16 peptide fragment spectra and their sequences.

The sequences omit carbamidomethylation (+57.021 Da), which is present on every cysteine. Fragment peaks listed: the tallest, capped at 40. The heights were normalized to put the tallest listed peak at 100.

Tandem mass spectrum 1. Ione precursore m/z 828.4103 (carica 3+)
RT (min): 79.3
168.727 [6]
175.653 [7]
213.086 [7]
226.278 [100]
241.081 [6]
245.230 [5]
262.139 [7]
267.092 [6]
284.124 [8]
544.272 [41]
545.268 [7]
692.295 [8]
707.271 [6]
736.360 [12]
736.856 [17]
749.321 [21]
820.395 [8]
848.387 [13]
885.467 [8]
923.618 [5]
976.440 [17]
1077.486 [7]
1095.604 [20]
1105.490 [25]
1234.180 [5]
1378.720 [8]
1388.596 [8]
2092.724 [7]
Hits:
1) ADRDYAGVQEPDAPLLEVPGQDK - 90%
Mods: none; Elemental formula: C107H167N29O39; Error: +4.6 ppm; Share of listed intensity explained: 50%; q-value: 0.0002; Protein: V-type proton ATPase subunit a (CHLRE_09g402500v5, A8J1K0)
Annotation:
| m/z | ion |
|---|---|
| 544.272 | y(5) |
| 1105.490 | b(10) |
| 749.321 | b(7) |
| 1095.604 | y(10) |
| 976.440 | b(9) |
| 848.387 | b(8) |
| 692.295 | b(6) |
| 885.467 | y(8) |
| 284.124 | int PDA |
| 820.395 | a(8) |
| 1378.720 | y(13) |
| 1388.596 | b(13) |
| 262.139 | y(2) |
| 213.086 | int PD |

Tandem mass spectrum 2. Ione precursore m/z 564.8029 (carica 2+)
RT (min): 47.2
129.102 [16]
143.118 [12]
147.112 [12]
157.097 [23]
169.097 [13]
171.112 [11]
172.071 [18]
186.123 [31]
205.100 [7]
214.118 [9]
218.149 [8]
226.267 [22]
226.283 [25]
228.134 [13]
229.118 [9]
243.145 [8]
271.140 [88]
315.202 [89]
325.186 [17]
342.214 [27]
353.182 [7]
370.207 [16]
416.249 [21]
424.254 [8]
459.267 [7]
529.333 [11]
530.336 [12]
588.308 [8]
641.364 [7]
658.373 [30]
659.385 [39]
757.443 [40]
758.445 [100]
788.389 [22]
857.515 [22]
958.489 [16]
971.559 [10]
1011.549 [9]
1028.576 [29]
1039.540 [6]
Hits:
1) VAGLEAEAAAAR - 90%
Mods: none; Elemental formula: C47H81N15O17; Error: -2.0 ppm; Share of listed intensity explained: 10%; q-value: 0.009; Protein: Uncharacterized protein (CHLRE_06g255100v5, A0A2K3DMB8)
Annotation:
| m/z | ion |
|---|---|
| 788.389 | y(8) |
| 958.489 | y(10) |
| 228.134 | b(3) |
| 143.118 | a(2) |
| 171.112 | b(2) |
| 588.308 | y(6) |
| 459.267 | y(5) |

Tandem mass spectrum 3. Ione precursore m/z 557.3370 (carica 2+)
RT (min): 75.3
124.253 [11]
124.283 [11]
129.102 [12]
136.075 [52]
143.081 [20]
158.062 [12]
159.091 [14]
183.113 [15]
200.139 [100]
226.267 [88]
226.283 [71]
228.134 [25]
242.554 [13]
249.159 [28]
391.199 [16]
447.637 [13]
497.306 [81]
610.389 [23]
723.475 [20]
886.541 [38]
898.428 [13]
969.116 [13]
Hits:
1) NIYILPPGVK - 90%
Mods: none; Elemental formula: C54H88N12O13; Error: +0.1 ppm; Share of listed intensity explained: 57%; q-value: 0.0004
Annotation:
| m/z | ion |
|---|---|
| 200.139 | a(2) |
| 497.306 | y(5) |
| 136.075 | Y immonium |
| 886.541 | y(8) |
| 249.159 | y(5)(2+) |
| 228.134 | b(2) |
| 610.389 | y(6) |
| 723.475 | y(7) |
| 391.199 | b(3) |
| 129.102 | y(1)-18 |

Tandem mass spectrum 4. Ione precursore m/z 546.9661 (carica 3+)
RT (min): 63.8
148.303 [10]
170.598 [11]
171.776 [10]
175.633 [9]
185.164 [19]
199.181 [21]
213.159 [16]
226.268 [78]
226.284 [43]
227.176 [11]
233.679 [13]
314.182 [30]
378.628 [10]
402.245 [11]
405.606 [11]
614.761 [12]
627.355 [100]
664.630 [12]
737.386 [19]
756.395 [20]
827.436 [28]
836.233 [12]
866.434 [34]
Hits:
1) IVLENSGVAEPQNIR - 90%
Mods: none; Elemental formula: C70H119N21O24; Error: +1.7 ppm; Share of listed intensity explained: 41%; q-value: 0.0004; Protein: CobW/HypB/UreG nucleotide-binding domain-containing protein (CHLRE_09g407016v5, A0A2K3DFB7)
Annotation:
| m/z | ion |
|---|---|
| 627.355 | y(5) |
| 314.182 | y(5)(2+) |
| 827.436 | y(7) |
| 756.395 | y(6) |
| 185.164 | a(2) |
| 213.159 | b(2) |
| 402.245 | y(3) |

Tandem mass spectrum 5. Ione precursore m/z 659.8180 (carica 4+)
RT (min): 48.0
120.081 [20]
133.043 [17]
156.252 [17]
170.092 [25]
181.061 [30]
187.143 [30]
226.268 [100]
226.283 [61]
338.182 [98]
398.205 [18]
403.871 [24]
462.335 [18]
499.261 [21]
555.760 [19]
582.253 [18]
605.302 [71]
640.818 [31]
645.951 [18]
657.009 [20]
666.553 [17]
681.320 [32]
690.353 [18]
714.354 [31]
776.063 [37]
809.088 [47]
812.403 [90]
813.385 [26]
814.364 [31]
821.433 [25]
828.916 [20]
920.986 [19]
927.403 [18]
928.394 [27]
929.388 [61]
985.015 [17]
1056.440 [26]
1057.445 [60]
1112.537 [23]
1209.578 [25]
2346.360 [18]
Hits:
1) GAPHVLVM[Oxidation]CEVFAPDGKPHSTNTR - 90%
Mods: oxidation on M8; Elemental formula: C113H178N34O35S2; Error: -7.8 ppm; Share of listed intensity explained: 31%; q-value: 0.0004
Annotation:
| m/z | ion |
|---|---|
| 812.403 | y(7) |
| 605.302 | b(11)(2+) |
| 714.354 | b(13)(2+) |
| 640.818 | y(12)(2+) |
| 1209.578 | b(11) |
| 821.433 | b(8) |
| 403.871 | y(11)(3+) |
| 1112.537 | y(10) |
| 499.261 | y(9)(2+) |
| 120.081 | F immonium |
| 555.760 | b(10)(2+) |
| 398.205 | int PDGK |
| 133.043 | C(cam) immonium |

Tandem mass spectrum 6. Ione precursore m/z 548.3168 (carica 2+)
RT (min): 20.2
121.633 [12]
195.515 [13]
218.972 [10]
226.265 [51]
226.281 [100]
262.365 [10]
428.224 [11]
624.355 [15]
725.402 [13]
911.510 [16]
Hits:
1) LASVTSKPHR - 90%
Mods: none; Elemental formula: C47H82N16O14; Error: -0.5 ppm; Share of listed intensity explained: 17%; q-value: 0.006; Protein: 3-hydroxybutyryl-CoA dehydrogenase (CHLRE_12g534350v5, A0A2K3D509)
Annotation:
| m/z | ion |
|---|---|
| 911.510 | y(8) |
| 624.355 | y(5) |
| 725.402 | y(6) |

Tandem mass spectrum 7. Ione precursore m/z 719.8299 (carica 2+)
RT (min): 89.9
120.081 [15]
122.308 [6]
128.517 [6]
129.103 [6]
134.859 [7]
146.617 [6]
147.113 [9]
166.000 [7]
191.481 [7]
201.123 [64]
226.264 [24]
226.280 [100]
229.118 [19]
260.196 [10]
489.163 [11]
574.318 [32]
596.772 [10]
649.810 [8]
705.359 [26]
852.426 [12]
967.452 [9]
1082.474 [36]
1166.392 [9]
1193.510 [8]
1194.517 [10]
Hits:
1) DLQDDFMGGAEIK - 99%
Mods: none; Elemental formula: C61H95N15O23S; Error: +0.5 ppm; Share of listed intensity explained: 58%; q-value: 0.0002; Protein: Elongation factor Tu, chloroplastic (CHLRE_12g516200v5, A8JHX9)
Annotation:
| m/z | ion |
|---|---|
| 201.123 | a(2) |
| 1082.474 | y(10) |
| 574.318 | y(6) |
| 705.359 | y(7) |
| 229.118 | b(2) |
| 120.081 | F immonium |
| 852.426 | y(8) |
| 596.772 | y(11)-18(2+) |
| 260.196 | y(2) |
| 1194.517 | y(11)-17 isotope |
| 967.452 | y(9) |
| 147.113 | y(1) |
| 1193.510 | y(11)-17 |
| 129.103 | y(1)-18 |

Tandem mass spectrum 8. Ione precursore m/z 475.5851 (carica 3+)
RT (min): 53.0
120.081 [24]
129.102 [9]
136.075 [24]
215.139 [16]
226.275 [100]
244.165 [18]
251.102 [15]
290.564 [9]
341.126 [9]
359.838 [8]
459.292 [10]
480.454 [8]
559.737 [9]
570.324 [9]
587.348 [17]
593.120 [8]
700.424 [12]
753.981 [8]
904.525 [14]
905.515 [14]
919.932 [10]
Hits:
1) LEDYGFIQSKPK - 90%
Mods: none; Elemental formula: C66H101N15O20; Error: -0.9 ppm; Share of listed intensity explained: 40%; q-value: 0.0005
Annotation:
| m/z | ion |
|---|---|
| 136.075 | Y immonium |
| 120.081 | F immonium |
| 244.165 | y(2) |
| 587.348 | y(5) |
| 215.139 | a(2) |
| 904.525 | y(8) |
| 459.292 | y(4) |
| 570.324 | y(5)-17 |
| 129.102 | y(1)-18 |

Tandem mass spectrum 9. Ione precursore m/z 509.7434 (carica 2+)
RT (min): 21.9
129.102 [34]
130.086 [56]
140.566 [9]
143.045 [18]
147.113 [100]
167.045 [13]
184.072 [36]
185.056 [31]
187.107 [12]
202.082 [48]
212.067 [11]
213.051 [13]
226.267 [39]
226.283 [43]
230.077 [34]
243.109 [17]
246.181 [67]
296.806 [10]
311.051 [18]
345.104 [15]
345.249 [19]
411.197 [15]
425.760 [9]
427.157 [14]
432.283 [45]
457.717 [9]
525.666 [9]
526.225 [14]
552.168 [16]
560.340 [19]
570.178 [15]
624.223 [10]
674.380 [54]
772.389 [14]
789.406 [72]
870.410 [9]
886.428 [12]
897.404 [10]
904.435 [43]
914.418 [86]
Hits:
1) NDDNQSVVK - 99%
Mods: none; Elemental formula: C40H67N13O18; Error: -0.4 ppm; Share of listed intensity explained: 63%; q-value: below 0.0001; Protein: Eukaryotic translation initiation factor 3 subunit K (CHLRE_12g515650v5, A8JHW7)
Annotation:
| m/z | ion |
|---|---|
| 147.113 | y(1) |
| 789.406 | y(7) |
| 246.181 | y(2) |
| 130.086 | y(1)-17 |
| 674.380 | y(6) |
| 202.082 | a(2) |
| 432.283 | y(4) |
| 904.435 | y(8) |
| 129.102 | y(1)-18 |
| 230.077 | b(2) |
| 560.340 | y(5) |
| 345.249 | y(3) |
| 243.109 | int NQ |
| 345.104 | b(3) |
| 570.178 | b(5)-17 |
| 772.389 | y(7)-17 |
| 213.051 | b(2)-17 |
| 886.428 | y(8)-18 |
| 187.107 | int SV |
| 212.067 | b(2)-18 |

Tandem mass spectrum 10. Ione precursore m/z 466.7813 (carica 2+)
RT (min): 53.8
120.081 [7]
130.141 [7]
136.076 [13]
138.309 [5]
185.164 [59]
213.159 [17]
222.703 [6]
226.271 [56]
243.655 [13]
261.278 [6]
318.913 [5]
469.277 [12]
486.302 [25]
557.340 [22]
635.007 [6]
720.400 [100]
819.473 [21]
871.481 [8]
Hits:
1) IVYAPLTR - 98%
Mods: none; Elemental formula: C44H73N11O11; Error: -1.1 ppm; Share of listed intensity explained: 72%; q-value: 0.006
Annotation:
| m/z | ion |
|---|---|
| 720.400 | y(6) |
| 185.164 | a(2) |
| 486.302 | y(4) |
| 557.340 | y(5) |
| 819.473 | y(7) |
| 213.159 | b(2) |
| 136.076 | Y immonium |
| 243.655 | y(4)(2+) |
| 469.277 | y(4)-17 |

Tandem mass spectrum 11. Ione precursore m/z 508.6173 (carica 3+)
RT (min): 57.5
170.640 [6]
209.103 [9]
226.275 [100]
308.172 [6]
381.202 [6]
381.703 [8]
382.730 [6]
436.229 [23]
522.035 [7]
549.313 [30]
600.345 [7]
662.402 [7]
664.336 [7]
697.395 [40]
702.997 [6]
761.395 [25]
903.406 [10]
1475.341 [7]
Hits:
1) HAVQLLTPASM[Oxidation]LAR - 99%
Mods: oxidation on M11; Elemental formula: C66H114N20O19S; Error: +0.7 ppm; Share of listed intensity explained: 49%; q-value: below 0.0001; Protein: RuvB-like helicase (CHLRE_09g414050v5, A8J4W8)
Annotation:
| m/z | ion |
|---|---|
| 697.395 | y(7)-64 |
| 549.313 | b(5) |
| 761.395 | y(7) |
| 436.229 | b(4) |
| 209.103 | b(2) |
| 600.345 | y(6)-64 |
| 662.402 | b(6) |
| 308.172 | b(3) |
| 381.202 | y(7)(2+) |

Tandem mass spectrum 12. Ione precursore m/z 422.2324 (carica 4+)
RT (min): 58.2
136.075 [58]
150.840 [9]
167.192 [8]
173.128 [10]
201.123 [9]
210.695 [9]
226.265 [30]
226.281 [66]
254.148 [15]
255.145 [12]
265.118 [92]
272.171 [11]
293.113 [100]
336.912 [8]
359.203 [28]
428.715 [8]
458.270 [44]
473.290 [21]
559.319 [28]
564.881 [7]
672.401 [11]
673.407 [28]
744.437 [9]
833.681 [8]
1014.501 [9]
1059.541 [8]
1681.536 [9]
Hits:
1) GTLLEKEENITVSPR - 90%
Mods: none; Elemental formula: C72H124N20O26; Error: +0.6 ppm; Share of listed intensity explained: 24%; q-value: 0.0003; Protein: Photosystem I reaction center subunit III, chloroplastic (PSAF, P12356)
Annotation:
| m/z | ion |
|---|---|
| 458.270 | y(4) |
| 559.319 | y(5) |
| 359.203 | y(3) |
| 254.148 | b(3)-18 |
| 255.145 | y(2)-17 |
| 272.171 | y(2) |
| 672.401 | y(6) |
| 1014.501 | b(9) |

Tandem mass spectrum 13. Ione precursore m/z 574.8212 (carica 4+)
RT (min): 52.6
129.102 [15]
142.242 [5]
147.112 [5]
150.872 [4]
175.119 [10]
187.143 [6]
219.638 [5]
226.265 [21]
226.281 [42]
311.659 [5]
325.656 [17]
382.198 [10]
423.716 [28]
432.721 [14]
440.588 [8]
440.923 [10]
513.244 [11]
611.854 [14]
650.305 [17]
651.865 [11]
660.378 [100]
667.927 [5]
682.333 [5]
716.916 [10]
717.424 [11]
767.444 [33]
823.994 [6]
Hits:
1) HFIDHLTIPSSRPGQPPLKR - 90%
Mods: none; Elemental formula: C104H166N32O27; Error: -1.9 ppm; Share of listed intensity explained: 73%; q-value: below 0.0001; Protein: isoleucine--tRNA ligase (CHLRE_16g651750v5, A8J9F3)
Annotation:
| m/z | ion |
|---|---|
| 660.378 | y(12)(2+) |
| 767.444 | y(14)(2+) |
| 423.716 | b(7)-18(2+) |
| 325.656 | b(5)(2+) |
| 650.305 | b(5) |
| 432.721 | b(7)(2+) |
| 611.854 | y(11)(2+) |
| 513.244 | b(4) |
| 651.865 | y(12)-17(2+) |
| 717.424 | y(13)(2+) isotope |
| 175.119 | y(1) |
| 382.198 | b(6)(2+) |
| 716.916 | y(13)(2+) |
| 440.923 | y(12)(3+) isotope |
| 440.588 | y(12)(3+) |
| 823.994 | y(15)(2+) |

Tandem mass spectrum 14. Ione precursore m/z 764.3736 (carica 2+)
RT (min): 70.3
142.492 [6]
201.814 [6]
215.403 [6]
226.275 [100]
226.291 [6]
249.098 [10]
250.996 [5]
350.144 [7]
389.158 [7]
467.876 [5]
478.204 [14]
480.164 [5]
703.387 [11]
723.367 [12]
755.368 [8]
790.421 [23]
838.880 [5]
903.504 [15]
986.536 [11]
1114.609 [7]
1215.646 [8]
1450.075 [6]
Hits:
1) [Gln->pyro-Glu]-QHTGAM[Oxidation]LSGPNFLR - 90%
Mods: cyclisation to pyroglutamate on the N-terminus and oxidation on M6; Elemental formula: C66H102N20O20S; Error: +1.7 ppm; Share of listed intensity explained: 40%; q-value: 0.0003; Protein: Uncharacterized protein (CHLRE_06g301450v5, A0A2K3DR01)
Annotation:
| m/z | ion |
|---|---|
| 790.421 | y(7) |
| 903.504 | y(8) |
| 478.204 | b(5) |
| 986.536 | y(9)-64 |
| 703.387 | y(6) |
| 249.098 | b(2) |
| 755.368 | prec-18(2+) |
| 1215.646 | y(12)-64 |
| 350.144 | b(3) |
| 389.158 | b(4)-18 |

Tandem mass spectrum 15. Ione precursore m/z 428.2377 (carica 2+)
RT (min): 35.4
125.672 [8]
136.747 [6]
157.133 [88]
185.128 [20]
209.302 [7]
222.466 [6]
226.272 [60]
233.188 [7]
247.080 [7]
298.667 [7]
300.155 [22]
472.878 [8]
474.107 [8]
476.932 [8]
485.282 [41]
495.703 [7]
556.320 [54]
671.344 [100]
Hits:
1) ALDAPNVR - 90%
Mods: none; Elemental formula: C36H62N12O12; Error: -0.2 ppm; Share of listed intensity explained: 70%; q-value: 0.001; Protein: sulfate adenylyltransferase (CHLRE_03g203850v5, A0A2K3DZ59)
Annotation:
| m/z | ion |
|---|---|
| 671.344 | y(6) |
| 157.133 | a(2) |
| 556.320 | y(5) |
| 485.282 | y(4) |
| 300.155 | b(3) |
| 185.128 | b(2) |

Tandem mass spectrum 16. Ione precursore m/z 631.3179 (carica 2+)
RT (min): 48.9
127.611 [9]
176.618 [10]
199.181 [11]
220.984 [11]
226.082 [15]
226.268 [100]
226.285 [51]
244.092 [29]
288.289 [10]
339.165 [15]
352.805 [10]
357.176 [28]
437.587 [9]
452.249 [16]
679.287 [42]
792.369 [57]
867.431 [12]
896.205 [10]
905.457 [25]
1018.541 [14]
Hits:
1) QDLIISNSEDK - 90%
Mods: none; Elemental formula: C52H88N14O22; Error: +1.2 ppm; Share of listed intensity explained: 50%; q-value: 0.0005; Protein: Coatomer subunit alpha (CHLRE_13g565850v5, A0A2K3CZA0)
Annotation:
| m/z | ion |
|---|---|
| 792.369 | y(7) |
| 679.287 | y(6) |
| 244.092 | b(2) |
| 357.176 | b(3) |
| 905.457 | y(8) |
| 452.249 | b(4)-18 |
| 339.165 | b(3)-18 |
| 226.082 | b(2)-18 |
| 1018.541 | y(9) |

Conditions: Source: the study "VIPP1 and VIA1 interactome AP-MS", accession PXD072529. Species listed for the study: Synechocystis sp. PCC 6803 and Chlamydomonas reinhardtii. Digitonin lysis, anti-VIPP1 (Protein A Dynabeads) or anti-FLAG M2 immunoprecipitation, SDS-PAGE, in-gel reduction, alkylation and trypsin digestion; nano-LC C18 with Orbitrap Exploris 480 FAIMS DDA or Orbitrap Astral DIA. Conditions of this sample: extract: co-immunoprecipitation eluate, in-gel trypsin digest. The peptides result from digestion with trypsin. Note that fragmentation was by HCD.